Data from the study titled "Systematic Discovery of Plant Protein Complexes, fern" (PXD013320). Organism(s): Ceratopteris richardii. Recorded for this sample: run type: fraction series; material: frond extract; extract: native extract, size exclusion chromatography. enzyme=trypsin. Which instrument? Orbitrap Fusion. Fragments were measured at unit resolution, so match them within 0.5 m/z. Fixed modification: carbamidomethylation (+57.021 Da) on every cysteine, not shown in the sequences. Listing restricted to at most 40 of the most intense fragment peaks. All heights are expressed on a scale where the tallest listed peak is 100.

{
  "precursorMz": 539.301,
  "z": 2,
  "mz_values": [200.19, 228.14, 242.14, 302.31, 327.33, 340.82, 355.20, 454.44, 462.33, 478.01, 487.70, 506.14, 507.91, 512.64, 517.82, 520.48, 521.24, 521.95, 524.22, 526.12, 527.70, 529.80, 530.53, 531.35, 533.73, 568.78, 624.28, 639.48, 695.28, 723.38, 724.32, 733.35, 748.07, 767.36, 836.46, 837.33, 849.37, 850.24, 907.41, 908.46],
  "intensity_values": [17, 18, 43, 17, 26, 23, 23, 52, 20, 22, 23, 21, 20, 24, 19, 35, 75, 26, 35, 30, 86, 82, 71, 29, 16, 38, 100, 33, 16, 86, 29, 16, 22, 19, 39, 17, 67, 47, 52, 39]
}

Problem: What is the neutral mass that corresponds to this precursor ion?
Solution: Multiplying (m/z − 1.00728) by 2 gives a neutral mass of 1076.587 Da.

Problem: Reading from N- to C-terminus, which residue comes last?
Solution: It is lysine (K).

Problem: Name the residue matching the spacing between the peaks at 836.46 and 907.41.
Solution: The difference is 70.95, which corresponds to alanine (A), residue mass 71.04.

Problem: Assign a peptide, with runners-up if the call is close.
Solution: VAALVNEAYK [99%]

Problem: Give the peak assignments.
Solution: 242.14 b3 | 327.33 a4 | 355.20 b4 | 454.44 y8^2 or b5 | 530.53 p-H2O^2 | 624.28 y5 | 723.38 y6 | 724.32 y6 isotope | 836.46 y7 | 837.33 y7 isotope | 907.41 y8

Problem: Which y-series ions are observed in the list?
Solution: y5, y6, y7 and y8.

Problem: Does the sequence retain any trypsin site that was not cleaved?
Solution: No missed cleavages.

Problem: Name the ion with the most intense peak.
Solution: The identity of the m/z 624.28 peak is y5: the last 5 residues (NEAYK), charge 1+.

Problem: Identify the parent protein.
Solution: Nucleoid-associated protein (KP509_35G009300, A0A8T2QEH2), residues 146 to 155.